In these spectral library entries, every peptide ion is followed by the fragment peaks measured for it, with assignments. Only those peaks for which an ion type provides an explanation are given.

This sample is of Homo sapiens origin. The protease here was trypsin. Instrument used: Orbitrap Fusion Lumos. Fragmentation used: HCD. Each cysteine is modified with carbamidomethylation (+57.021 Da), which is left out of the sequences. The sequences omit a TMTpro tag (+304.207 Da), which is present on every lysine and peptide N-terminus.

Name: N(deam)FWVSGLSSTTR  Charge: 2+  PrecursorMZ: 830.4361
> 175.12, 9 y1
> 305.21, 8 whole tag
> 420.24, 46 b1
> 567.31, 6 b2
> 721.38, 4 y7
> 753.39, 7 b3
> 808.42, 9 y8
> 821.43, 6 prec-H2O^2+
> 852.46, 6 b4
> 907.48, 5 y9
> 996.51, 4 b6
> 1093.56, 8 y10
> 1222.62, 5 y11-H2O
> 1240.63, 100 y11
Confidence in the match: 99%

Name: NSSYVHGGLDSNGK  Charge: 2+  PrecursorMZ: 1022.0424
> 305.21, 17 whole tag
> 419.26, 31 b1
> 451.32, 18 y1
> 506.29, 18 b2
> 508.34, 30 y2
> 593.32, 30 b3
> 709.42, 62 y4
> 728.39, 23 a4
> 738.37, 14 b4-H2O
> 756.38, 83 b4
> 824.44, 20 y5
> 827.46, 13 a5
> 855.45, 100 b5
> 964.52, 13 a6
> 992.51, 52 b6
> 994.54, 18 y7
> 995.55, 20 y7 isotope
> 1013.53, 41 prec-NH3^2+
> 1014.03, 67 prec-NH3^2+ isotope
> 1049.53, 14 b7
> 1050.54, 18 b7 isotope
> 1051.57, 73 y8
> 1052.57, 83 y8 isotope
> 1188.63, 53 y9
> 1334.66, 30 b10
Confidence in the match: 99%

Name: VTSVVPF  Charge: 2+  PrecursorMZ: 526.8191
> 120.08, 2 Imm-F
> 263.14, 100 y2
> 305.21, 3 whole tag
> 362.21, 1 y3
> 376.29, 4 a1
> 404.28, 17 b1
> 505.33, 7 b2
> 564.37, 2 a3
> 574.35, 15 b3-H2O
> 592.36, 41 b3
> 663.44, 17 a4
> 673.42, 17 b4-H2O
> 691.43, 52 b4
> 762.50, 4 a5
> 790.50, 21 b5
Confidence in the match: 98%

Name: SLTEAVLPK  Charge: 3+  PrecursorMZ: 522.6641
> 213.09, 2 TE-H2O internal
> 231.10, 2 TE internal
> 274.69, 37 y2^2+
> 305.21, 5 whole tag
> 331.23, 1 y3^2+
> 392.25, 7 b1
> 451.32, 29 y1
> 477.34, 1 a2
> 487.32, 2 b2-H2O
> 505.33, 12 b2
> 548.37, 100 y2
> 588.37, 13 b3-H2O
> 606.38, 10 b3
> 661.46, 6 y3
> 707.43, 3 a4
> 717.41, 3 b4-H2O
> 735.42, 51 b4
> 778.46, 5 a5
> 788.45, 1 b5-H2O
> 806.46, 75 b5
> 877.53, 4 a6
> 905.53, 24 b6
> 1018.61, 2 b7
> 1019.62, 2 b7 isotope
Confidence in the match: 99%